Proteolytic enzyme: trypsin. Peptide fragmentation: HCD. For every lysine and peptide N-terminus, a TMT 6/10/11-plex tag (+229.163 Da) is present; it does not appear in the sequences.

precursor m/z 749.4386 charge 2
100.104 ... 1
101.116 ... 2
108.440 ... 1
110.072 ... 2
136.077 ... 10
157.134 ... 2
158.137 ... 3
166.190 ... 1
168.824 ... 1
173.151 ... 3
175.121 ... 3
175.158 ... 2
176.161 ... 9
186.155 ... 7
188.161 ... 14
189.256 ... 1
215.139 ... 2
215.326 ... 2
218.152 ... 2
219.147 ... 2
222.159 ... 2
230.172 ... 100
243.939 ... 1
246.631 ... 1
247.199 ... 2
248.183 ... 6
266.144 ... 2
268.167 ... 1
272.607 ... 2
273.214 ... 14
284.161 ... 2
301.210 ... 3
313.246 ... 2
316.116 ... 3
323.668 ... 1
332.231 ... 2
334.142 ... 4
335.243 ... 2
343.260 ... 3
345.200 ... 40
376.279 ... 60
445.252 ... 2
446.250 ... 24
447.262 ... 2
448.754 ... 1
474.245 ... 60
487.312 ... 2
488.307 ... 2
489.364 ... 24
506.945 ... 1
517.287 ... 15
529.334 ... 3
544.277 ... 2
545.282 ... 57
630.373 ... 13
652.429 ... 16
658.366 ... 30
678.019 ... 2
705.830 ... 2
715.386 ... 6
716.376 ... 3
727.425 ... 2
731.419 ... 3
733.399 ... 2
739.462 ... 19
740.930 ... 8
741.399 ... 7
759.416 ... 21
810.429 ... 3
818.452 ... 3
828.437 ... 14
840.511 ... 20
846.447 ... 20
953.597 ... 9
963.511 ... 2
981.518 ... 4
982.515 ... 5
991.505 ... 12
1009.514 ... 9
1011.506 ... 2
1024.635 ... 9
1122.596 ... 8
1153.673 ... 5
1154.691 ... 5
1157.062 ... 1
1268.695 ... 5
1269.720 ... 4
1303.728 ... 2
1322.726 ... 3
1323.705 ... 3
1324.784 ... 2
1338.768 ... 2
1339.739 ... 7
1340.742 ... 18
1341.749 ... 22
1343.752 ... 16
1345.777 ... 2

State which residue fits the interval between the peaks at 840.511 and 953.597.
The gap is 113.086, which matches leucine or isoleucine (L/I), residue mass 113.084.

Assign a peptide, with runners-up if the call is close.
DEALTSYIK
ID confidence: near certain, 99%

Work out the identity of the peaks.
y1: 376.279
y2: 489.364
y3: 652.429
y4: 739.462
y5: 840.511
y6: 953.597
y7: 1024.635
y8: 1153.673
b1: 345.200
b2: 474.245
b3: 545.282
b4: 658.366
b5: 759.416
b6: 846.447
b7: 1009.514
b8: 1122.596
b5-H2O: 741.399
b6-H2O: 828.437
b7-H2O: 991.505
a2: 446.250
a3: 517.287
a4: 630.373
a5: 731.419
a6: 818.452
a7: 981.518
parent-NH3 2+: 740.930
internal LT: 215.139
imm. Y: 136.077
intact tag: 230.172
a7 isotope: 982.515

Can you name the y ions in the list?
y1, y2, y3, y4, y5, y6, y7 and y8.

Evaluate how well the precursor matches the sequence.
From the calculated m/z, 749.4319, an error of +9.0 ppm follows.